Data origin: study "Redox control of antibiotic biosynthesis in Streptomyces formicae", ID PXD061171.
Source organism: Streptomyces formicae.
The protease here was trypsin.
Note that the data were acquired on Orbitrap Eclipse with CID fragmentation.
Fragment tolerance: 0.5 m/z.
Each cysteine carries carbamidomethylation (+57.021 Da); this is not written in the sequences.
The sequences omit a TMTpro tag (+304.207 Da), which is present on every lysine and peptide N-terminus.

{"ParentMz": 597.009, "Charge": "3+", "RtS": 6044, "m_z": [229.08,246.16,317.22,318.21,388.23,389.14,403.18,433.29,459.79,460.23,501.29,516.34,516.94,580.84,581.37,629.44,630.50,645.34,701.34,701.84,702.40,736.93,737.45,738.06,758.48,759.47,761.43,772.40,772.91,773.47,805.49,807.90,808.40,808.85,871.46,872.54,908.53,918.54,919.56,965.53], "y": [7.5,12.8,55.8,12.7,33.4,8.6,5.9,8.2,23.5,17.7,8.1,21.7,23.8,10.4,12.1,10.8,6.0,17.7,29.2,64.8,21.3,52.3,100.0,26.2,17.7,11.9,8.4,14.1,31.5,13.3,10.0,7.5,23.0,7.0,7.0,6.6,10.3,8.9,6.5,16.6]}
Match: NTVDALLEQLAAAR
ID confidence: 0.99
Next best: none close
Elemental formula: C71[13C]7H134N20[15N]2O25 | Monoisotopic mass: 1788.0066 Da | Matched intensity: 56% | Bond coverage: 9 of 13 | From protein: Carrier domain-containing protein (KY5_4563, A0A291QD05) | Precursor neutral mass: 1788.005 Da | Order taken from the database: N1-A5
Explained peaks: b10++ 701.84 | y3 317.22 | b11++ 736.93 | y4 388.23 | b12++ 772.91 | b6++ 459.79 | b13++ 808.40 | b7++ 516.34 | b9++ 645.34 | y7 758.48 | y2 246.16 | y6 629.44 | b8++ 580.84 | b5 805.49 | b6 918.54 | y4 iso1 389.14 | y5 501.29 | y2-NH3 229.08 | y8 871.46 | b6 iso1 919.56 | y6 iso1 630.50 | b5++ 403.18